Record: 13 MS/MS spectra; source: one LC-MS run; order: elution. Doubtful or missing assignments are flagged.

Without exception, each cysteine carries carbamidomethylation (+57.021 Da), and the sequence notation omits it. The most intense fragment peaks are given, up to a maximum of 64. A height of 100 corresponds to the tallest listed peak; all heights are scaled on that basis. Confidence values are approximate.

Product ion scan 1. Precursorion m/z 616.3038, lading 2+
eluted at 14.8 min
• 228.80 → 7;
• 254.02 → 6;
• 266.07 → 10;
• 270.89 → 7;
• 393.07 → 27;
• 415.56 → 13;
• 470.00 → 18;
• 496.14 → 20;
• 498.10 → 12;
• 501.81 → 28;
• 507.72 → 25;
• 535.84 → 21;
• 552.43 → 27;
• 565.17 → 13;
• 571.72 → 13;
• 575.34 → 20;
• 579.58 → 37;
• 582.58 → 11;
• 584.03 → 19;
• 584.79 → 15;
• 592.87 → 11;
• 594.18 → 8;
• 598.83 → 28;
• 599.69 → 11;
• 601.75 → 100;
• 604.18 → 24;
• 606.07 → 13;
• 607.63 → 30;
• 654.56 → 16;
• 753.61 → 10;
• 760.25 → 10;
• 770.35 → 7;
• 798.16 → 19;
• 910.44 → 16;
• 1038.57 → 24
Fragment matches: none made
First choice: unidentified

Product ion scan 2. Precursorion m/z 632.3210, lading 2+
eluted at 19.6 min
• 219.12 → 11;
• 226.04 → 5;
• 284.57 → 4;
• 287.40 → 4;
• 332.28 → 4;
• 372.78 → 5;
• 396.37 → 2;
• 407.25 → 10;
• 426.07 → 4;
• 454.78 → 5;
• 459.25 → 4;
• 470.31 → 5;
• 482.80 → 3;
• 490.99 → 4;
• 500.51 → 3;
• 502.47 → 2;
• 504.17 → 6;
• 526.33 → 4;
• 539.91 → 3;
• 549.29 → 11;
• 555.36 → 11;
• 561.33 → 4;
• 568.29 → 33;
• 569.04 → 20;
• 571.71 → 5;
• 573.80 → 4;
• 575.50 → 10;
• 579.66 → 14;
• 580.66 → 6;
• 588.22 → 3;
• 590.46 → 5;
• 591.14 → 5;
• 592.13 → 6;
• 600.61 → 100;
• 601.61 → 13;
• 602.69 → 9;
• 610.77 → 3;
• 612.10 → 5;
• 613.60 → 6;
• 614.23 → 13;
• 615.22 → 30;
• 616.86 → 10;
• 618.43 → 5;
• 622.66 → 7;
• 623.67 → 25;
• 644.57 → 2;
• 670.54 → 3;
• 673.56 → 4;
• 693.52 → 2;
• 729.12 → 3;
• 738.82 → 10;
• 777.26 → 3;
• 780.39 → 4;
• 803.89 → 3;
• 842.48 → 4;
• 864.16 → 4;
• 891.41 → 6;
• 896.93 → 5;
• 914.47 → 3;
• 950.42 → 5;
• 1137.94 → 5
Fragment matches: none made
First choice: none found

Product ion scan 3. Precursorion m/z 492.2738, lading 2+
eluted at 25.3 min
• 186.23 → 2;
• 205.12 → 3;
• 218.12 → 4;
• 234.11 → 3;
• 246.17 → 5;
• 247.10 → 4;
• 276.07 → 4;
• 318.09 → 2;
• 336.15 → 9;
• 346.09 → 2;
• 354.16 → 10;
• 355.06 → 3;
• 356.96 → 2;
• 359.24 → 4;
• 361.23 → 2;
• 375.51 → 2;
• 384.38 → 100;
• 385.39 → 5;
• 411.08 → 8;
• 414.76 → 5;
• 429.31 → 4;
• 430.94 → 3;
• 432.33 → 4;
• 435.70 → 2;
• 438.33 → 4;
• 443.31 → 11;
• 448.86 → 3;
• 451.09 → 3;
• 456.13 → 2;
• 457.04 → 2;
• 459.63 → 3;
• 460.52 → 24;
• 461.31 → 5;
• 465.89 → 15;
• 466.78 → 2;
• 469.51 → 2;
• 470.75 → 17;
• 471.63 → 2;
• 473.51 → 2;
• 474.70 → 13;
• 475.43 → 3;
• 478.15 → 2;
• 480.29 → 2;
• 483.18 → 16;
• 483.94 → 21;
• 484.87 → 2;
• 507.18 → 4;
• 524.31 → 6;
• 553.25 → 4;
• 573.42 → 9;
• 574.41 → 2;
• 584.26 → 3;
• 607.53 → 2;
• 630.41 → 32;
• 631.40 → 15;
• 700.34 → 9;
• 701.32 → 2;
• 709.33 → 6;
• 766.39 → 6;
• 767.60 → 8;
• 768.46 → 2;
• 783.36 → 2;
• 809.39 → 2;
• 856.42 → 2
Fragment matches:
359.24 → y3 +AIR
460.52 → y4 +T
573.42 → y5 +L
630.41 → y6 +G
384.38 → y7^2+ +H
354.16 → b3 +SEH
524.31 → b5 +GL
809.39 → b8 +TAI
443.31 → y4-NH3
336.15 → b3-H2O
483.18 → p-H2O^2+
355.06 → b3 13C
574.41 → y5 13C
631.40 → y6 13C
First choice: SEHGLTAIR
Match confidence: 0.99
Runners-up: none
Modifications: none
Chemical formula: C41H70N14O14
Bond coverage: 6 of 8
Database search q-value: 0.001

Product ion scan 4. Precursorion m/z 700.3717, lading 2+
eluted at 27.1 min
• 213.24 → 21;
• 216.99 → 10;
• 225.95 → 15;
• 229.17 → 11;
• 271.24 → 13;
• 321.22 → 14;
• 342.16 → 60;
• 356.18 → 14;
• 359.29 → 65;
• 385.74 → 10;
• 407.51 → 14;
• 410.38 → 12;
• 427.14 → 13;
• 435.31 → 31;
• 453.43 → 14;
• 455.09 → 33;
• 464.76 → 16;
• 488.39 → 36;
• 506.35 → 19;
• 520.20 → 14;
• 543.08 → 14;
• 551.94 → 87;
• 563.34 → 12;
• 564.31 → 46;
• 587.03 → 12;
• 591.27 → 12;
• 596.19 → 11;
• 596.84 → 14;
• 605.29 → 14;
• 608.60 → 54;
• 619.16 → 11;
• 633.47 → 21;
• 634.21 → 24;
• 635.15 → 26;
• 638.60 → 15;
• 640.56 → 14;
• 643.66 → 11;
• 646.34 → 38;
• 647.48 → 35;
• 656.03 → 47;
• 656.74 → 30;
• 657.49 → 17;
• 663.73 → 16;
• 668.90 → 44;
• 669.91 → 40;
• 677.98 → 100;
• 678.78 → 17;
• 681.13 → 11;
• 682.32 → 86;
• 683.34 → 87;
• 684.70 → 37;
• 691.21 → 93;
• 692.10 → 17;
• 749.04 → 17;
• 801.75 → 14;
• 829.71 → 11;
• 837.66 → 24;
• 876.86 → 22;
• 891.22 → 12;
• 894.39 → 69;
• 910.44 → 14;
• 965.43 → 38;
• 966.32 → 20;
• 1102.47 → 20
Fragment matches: none made
First choice: no confident match

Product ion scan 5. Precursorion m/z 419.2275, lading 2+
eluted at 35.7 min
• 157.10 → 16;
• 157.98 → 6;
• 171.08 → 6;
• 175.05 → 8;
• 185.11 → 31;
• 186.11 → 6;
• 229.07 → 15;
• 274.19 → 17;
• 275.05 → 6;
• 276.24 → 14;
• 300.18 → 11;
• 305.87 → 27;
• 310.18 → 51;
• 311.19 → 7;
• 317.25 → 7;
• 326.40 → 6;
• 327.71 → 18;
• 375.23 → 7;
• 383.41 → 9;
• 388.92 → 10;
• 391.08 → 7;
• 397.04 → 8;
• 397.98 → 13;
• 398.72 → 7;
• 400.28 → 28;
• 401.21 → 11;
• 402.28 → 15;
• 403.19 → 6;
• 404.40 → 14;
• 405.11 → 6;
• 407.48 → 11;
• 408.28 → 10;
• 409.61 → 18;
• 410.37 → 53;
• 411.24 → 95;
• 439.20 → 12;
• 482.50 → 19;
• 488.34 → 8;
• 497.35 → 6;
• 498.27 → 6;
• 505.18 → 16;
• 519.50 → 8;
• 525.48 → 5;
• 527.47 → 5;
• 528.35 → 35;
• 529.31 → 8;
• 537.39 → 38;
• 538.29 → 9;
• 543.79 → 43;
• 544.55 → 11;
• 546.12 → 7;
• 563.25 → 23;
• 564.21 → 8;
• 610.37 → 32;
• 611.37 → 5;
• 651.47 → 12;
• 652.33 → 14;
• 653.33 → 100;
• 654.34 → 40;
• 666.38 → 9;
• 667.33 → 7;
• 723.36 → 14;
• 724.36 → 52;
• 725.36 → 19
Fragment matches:
310.18 → y2 +YK
538.29 → y4 +ID
653.33 → y5 +D
724.36 → y6 +A
185.11 → b2 +IA
300.18 → b3 +D
528.35 → b5 +ID
157.10 → a2
410.37 → p-H2O^2+
529.31 → b5 13C
654.34 → y5 13C
725.36 → y6 13C
First choice: IADIDYK
Match confidence: 0.50
Runners-up: none

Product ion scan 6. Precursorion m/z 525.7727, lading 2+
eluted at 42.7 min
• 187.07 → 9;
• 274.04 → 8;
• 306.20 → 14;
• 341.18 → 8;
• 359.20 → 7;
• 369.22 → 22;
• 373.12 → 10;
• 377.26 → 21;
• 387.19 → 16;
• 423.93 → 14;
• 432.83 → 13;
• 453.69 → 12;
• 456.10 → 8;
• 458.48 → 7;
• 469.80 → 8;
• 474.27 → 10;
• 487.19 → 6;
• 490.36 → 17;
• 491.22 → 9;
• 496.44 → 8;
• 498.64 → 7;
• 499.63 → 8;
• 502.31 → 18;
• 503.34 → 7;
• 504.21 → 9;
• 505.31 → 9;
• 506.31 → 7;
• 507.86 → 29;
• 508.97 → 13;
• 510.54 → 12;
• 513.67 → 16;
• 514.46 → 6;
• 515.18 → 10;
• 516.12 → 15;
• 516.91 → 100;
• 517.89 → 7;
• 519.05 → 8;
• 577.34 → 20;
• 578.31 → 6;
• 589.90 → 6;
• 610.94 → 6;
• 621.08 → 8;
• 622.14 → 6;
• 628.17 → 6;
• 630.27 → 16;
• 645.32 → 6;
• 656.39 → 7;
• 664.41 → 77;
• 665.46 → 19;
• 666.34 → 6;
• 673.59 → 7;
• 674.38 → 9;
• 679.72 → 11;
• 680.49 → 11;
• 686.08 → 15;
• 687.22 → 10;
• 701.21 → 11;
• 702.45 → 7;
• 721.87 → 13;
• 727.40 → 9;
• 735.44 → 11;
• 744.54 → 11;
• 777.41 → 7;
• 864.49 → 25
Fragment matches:
306.20 → y2 +MR
377.26 → y3 +A
490.36 → y4 +I
577.34 → y5 +S
664.41 → y6 +S
777.41 → y7 +I
864.49 → y8 +S
432.83 → y8^2+
187.07 → b2 +GE
274.04 → b3 +S
387.19 → b4 +I
474.27 → b5 +S
674.38 → b7 +SI
369.22 → b4-H2O
656.39 → b7-H2O
727.40 → b8-H2O
516.91 → p-H2O^2+
578.31 → y5 13C
665.46 → y6 13C
First choice: GESISSIAMR
Match confidence: 0.99
Runners-up: none
Modifications: none
Chemical formula: C42H75N13O16S
Bond coverage: 7 of 9
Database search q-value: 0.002

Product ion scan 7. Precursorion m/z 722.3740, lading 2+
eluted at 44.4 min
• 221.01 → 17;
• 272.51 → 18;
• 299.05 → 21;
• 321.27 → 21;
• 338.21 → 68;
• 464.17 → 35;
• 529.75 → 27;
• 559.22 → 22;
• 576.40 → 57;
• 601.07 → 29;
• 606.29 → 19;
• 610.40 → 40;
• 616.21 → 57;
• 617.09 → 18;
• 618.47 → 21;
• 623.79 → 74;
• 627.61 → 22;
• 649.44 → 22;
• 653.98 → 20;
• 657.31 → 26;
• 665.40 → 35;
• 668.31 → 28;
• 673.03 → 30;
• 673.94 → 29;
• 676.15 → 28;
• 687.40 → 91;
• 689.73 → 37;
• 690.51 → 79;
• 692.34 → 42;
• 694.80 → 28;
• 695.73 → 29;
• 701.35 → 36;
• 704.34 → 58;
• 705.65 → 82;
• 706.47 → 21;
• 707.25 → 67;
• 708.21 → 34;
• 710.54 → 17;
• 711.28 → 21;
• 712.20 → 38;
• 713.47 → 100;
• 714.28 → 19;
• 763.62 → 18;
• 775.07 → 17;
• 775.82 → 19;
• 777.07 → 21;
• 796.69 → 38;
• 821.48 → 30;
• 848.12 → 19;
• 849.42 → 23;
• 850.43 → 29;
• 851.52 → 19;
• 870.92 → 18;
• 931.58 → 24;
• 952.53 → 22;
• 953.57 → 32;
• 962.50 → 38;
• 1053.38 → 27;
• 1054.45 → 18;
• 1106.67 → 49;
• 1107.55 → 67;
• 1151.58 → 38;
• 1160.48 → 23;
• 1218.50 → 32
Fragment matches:
338.21 → y2 +YR
1160.48 → y10
616.21 → y11^2+ +A
673.03 → y12^2+ +L
821.48 → b8
1106.67 → b11 +VAD
321.27 → y2-NH3
606.29 → y5-NH3
713.47 → p-H2O^2+
First choice: VLADGHDIVADYR
Match confidence: 0.85
Runners-up: none
Modifications: none
Chemical formula: C63H98N18O21
Bond coverage: 5 of 12
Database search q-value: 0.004

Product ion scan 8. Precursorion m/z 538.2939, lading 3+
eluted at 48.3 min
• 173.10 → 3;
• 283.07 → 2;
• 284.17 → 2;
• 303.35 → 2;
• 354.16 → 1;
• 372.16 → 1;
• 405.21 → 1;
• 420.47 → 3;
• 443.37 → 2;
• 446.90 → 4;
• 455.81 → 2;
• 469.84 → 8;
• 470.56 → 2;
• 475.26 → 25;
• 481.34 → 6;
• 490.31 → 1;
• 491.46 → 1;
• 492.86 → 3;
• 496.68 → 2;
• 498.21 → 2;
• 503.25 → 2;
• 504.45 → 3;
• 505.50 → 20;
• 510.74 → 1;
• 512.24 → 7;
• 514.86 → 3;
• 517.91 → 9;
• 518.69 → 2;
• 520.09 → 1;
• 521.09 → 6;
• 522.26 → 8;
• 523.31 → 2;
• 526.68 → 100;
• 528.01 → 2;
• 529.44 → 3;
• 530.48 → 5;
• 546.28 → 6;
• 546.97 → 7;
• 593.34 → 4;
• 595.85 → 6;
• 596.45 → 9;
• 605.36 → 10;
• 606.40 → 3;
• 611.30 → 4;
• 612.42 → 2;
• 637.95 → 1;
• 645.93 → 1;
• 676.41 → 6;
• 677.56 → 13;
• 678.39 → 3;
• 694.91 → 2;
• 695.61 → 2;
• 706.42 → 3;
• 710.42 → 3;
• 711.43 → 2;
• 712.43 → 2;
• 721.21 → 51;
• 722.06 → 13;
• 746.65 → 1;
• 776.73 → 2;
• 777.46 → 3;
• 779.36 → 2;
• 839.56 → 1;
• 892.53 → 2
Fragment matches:
611.30 → y5
710.42 → y6 +V
546.28 → y10^2+
595.85 → y11^2+ +V
677.56 → y12^2+ +Y
721.21 → y13^2+ +S
173.10 → b2 +AT
522.26 → b5 +SYV
676.41 → b7 +PG
530.48 → b11^2+
593.34 → y5-H2O
475.26 → y13-H2O^3+ or y13-NH3^3+
523.31 → b5 13C
612.42 → y5 13C
First choice: ATSYVPGNIVGIEHR
Match confidence: 0.98
Runners-up: none
Modifications: none
Chemical formula: C71H113N21O22
Bond coverage: 8 of 14
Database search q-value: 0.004

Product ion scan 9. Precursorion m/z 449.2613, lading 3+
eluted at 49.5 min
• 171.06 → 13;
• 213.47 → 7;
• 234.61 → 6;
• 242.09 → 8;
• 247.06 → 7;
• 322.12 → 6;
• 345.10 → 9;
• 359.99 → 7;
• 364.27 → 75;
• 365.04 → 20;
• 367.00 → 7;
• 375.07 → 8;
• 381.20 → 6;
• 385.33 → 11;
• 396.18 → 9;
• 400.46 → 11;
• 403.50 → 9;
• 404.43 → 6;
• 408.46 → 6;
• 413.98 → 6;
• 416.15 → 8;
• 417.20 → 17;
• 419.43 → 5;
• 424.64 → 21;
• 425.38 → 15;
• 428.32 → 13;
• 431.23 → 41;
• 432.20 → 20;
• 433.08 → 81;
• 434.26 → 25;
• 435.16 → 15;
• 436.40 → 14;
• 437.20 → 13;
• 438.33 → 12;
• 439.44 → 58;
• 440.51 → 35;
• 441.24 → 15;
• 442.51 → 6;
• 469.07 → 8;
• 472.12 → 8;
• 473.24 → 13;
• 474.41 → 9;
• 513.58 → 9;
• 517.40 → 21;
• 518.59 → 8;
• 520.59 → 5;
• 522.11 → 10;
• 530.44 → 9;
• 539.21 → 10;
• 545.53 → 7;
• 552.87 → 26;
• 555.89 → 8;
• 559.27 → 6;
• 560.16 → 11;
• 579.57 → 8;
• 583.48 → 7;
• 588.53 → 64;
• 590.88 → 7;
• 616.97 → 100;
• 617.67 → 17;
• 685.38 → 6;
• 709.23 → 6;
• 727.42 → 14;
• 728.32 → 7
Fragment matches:
367.00 → y7^2+
424.64 → y8^2+ +D
517.40 → y10^2+ +SV
552.87 → y11^2+ +A
588.53 → y12^2+ +A
616.97 → y13^2+ +G
171.06 → b2 +LG
242.09 → b3 +A
727.42 → b8
364.27 → b8^2+
417.20 → y4-NH3
728.32 → b8 13C
First choice: LGAASVDLGKMVGK
Match confidence: 0.98
Runners-up: none
Modifications: none
Chemical formula: C58H104N16O18S
Bond coverage: 7 of 13
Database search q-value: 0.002

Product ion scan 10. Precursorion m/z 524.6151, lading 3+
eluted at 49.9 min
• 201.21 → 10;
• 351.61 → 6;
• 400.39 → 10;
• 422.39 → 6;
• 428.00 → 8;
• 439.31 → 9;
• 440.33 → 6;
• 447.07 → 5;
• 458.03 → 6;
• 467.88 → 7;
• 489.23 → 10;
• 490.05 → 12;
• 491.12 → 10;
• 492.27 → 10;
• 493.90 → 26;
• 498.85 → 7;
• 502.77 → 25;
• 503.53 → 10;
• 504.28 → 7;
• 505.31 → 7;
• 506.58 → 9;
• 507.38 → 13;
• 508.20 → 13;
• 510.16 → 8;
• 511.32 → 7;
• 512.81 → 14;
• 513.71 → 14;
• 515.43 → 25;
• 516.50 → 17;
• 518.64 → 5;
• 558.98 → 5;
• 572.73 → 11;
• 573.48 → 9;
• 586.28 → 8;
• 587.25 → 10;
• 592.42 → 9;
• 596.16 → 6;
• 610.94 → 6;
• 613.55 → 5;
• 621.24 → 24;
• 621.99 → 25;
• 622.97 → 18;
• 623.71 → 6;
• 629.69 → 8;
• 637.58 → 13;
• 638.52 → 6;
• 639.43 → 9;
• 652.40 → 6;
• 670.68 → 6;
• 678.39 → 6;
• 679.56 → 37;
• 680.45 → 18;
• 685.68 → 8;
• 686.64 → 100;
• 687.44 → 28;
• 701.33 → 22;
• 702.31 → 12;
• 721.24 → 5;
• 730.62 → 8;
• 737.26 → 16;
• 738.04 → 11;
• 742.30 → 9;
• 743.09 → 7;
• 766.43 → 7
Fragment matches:
439.31 → y3 +YTR
586.28 → y4 +F
701.33 → y5 +D
515.43 → y8^2+ +KSI
572.73 → y9^2+ +D
686.64 → y11^2+ +NL
737.26 → y12^2+ +T
201.21 → b2 +VT
493.90 → b9^2+
702.31 → y5 13C
First choice: VTNLDKSIDFYTR
Match confidence: 0.85
Runners-up: none
Modifications: none
Chemical formula: C70H110N18O23
Bond coverage: 7 of 12
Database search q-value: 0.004

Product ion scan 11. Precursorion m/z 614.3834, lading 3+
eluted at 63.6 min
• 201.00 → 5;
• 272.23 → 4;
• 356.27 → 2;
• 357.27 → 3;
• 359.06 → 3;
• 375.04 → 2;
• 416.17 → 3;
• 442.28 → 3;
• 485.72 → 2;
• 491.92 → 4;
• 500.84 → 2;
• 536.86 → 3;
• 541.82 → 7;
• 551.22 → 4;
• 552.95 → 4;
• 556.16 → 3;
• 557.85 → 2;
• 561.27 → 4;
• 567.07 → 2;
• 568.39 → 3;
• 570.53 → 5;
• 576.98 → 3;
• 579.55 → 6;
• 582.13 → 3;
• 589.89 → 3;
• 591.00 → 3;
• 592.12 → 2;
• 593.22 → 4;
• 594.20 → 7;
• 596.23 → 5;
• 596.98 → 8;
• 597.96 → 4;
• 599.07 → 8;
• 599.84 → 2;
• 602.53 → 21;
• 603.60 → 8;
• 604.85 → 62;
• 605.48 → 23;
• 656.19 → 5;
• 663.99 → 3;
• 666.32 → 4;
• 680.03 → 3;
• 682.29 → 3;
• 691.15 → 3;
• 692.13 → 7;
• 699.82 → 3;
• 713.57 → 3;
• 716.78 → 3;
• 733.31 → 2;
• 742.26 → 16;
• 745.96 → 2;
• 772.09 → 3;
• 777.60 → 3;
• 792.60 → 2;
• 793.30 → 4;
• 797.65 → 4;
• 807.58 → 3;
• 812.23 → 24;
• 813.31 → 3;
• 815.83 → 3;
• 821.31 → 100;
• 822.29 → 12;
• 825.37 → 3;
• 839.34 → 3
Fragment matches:
742.26 → y14^2+
821.31 → y16^2+ +GT
812.23 → y16-H2O^2+
First choice: SLGTTAVDLASLLKPVKK
Match confidence: 0.75
Runners-up: none

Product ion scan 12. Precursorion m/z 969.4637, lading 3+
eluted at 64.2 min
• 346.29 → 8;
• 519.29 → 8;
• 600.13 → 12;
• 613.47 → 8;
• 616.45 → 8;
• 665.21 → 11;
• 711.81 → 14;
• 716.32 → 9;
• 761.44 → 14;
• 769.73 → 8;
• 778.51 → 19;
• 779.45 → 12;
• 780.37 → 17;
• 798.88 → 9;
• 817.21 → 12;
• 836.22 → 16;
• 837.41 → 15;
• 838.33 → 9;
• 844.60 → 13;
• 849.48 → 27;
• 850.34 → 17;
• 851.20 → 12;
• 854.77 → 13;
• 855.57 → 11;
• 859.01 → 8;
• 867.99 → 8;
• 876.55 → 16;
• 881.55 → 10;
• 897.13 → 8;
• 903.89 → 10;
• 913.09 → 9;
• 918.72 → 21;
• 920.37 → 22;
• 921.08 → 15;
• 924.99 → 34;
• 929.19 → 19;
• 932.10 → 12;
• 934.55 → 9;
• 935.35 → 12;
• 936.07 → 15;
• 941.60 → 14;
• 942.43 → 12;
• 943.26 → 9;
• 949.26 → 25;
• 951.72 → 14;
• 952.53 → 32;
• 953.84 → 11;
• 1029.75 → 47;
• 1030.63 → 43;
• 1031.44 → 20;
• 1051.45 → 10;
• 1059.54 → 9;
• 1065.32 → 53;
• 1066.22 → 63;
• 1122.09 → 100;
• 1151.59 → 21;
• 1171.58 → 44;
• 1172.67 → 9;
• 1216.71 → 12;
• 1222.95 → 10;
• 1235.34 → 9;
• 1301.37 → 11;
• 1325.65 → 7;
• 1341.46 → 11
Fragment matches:
769.73 → y14^2+
1029.75 → y19^2+
1065.32 → y20^2+ +A
1171.58 → y22^2+ +VI
665.21 → b5
778.51 → b6 +I
1059.54 → b9 +APL
1066.22 → b19^2+
849.48 → b7 or b15^2+
779.45 → b6 13C
First choice: FCEEVIAPLNPVGDREGCSWSEAGVK
Match confidence: 0.65
Runners-up: none

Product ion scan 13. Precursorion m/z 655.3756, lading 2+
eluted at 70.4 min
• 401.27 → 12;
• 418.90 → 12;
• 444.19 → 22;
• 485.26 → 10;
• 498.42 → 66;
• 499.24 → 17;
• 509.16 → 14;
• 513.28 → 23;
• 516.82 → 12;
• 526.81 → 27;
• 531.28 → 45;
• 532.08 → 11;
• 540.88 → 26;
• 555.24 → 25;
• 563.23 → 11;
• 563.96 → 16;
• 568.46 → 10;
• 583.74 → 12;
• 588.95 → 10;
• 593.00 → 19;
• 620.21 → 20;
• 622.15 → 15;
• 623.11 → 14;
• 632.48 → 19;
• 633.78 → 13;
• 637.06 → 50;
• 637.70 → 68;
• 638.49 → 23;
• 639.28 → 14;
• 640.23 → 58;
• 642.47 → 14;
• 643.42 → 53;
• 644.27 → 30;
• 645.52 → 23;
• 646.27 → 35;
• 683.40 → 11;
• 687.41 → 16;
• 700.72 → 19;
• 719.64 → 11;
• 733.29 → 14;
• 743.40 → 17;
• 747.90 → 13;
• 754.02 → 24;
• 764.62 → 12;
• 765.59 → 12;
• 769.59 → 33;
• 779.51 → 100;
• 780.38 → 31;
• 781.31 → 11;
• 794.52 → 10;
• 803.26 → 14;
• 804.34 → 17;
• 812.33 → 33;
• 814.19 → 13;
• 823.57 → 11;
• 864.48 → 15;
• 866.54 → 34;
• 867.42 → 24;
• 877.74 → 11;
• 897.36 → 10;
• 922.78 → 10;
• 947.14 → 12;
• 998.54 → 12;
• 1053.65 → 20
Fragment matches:
401.27 → y3 +ILR
498.42 → y4 +P
779.51 → y7 +PAL
866.54 → y8 +S
526.81 → y9^2+ +W
444.19 → b4
531.28 → b5 +S
812.33 → b8 +PAL
513.28 → b5-H2O
646.27 → p-H2O^2+
499.24 → y4 13C
532.08 → b5 13C
780.38 → y7 13C
867.42 → y8 13C
First choice: AGEWSPALPILR
Match confidence: 0.85
Runners-up: none
Modifications: none
Chemical formula: C61H96N16O16
Bond coverage: 5 of 11
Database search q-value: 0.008

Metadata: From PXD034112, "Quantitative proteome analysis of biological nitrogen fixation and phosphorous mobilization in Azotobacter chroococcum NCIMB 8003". Recorded for this sample: organism: Azotobacter chroococcum; strain: NCIMB 8003; material: cells. Protease: trypsin. Precursors were fragmented using CID; instrument: Orbitrap Fusion. Expect fragment mass errors of up to 0.5 m/z.